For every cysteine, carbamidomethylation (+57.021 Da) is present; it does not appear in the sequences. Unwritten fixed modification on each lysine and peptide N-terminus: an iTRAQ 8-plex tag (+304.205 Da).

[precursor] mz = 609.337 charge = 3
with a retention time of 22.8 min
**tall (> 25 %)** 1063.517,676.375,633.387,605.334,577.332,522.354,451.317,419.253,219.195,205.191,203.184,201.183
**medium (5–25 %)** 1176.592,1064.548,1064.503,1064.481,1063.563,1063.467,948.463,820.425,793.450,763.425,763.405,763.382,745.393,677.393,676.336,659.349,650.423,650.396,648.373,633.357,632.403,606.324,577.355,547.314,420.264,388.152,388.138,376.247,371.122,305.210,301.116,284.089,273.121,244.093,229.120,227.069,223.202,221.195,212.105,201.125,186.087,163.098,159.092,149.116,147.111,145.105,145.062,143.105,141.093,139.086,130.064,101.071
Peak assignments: 451.32 [y1+ +K], 522.35 [y2+ +A], 419.25 [b1+ +N], 605.33 [b2+ +W], 676.38 [b3+ +A], 763.41 [b4+ +S], 820.43 [b5+ +G], 1063.52 [b7+ +QD], 1176.59 [b8+ +L], 632.40 [y3-H2O+], 633.39 [y3-NH3+], 659.35 [b3-NH3+], 745.39 [b4-H2O+], 577.33 [a2+], 648.37 [a3+], 145.06 [internal SG], 186.09 [internal GQ], 229.12 [internal DL], 244.09 [internal QD], 273.12 [internal SGQ], 301.12 [internal GQD], 101.07 [Imm-Q], 159.09 [Imm-W], 305.21 [cleaved tag]
Possible sequences: {"NWASGQDLQAK": "99%"}
Mods: only the fixed ones; Elemental formula: C66[13C]14H128N22[15N]2O24; Monoisotopic mass: 1824.9944 Da; Species: Felis catus; Observed mass: 1824.989 Da; Stretches of unproven order: Q6-D7

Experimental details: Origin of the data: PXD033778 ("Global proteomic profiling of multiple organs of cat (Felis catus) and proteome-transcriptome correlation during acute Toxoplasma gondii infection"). Species of origin: Felis catus. Recorded for this sample: time: 7 days post-infection. The protease used was trypsin. For these measurements the instrument was TripleTOF 5600.